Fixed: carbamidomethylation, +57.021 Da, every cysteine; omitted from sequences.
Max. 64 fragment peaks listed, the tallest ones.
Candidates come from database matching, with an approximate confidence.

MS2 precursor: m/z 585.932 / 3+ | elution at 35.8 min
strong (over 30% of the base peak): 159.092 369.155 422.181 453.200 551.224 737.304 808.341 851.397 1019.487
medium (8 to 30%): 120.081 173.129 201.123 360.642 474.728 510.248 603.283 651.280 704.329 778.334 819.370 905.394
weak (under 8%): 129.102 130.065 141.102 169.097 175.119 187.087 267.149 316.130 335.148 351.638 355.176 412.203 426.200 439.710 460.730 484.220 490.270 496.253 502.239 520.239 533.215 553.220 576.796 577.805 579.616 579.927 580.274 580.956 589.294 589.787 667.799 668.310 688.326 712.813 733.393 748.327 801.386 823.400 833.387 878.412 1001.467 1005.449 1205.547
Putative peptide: SIMKEDFPAWESCR
Est. probability: 99%
Runners-up: nothing close
PTMs: only the fixed ones
Matched intensity: 86%
Residues whose order the peaks leave open: S1-I2, K4-D6
Interpreted peaks: y1 at 175.119; y2 at 335.148; y3 at 422.181; y4 at 551.224; y5 at 737.304; y5++ at 369.155; y6 at 808.341; y7 at 905.394; y7++ at 453.200; y11++ at 712.813; y12++ at 778.334; b2 at 201.123; b6 at 704.329; b7 at 851.397; b7++ at 426.200; b8++ at 474.728; b9 at 1019.487; b9++ at 510.248; b10++ at 603.283; y4-H2O at 533.215; y5-NH3++ at 360.642; b7-H2O at 833.387; b9-H2O at 1001.467; a2 at 173.129; a7 at 823.400; prec-H2O+++ at 579.927; int. PA-CO at 141.102; int. PA at 169.097; int. WE at 316.130; int. PAW at 355.176; int. PAWE at 484.220; int. KEDF at 520.239; imm(F) at 120.081; imm(W) at 159.092

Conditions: Recorded for this sample: run type: standard. Fragment ions were generated by HCD. No biological sample was used; the peptides were synthesised.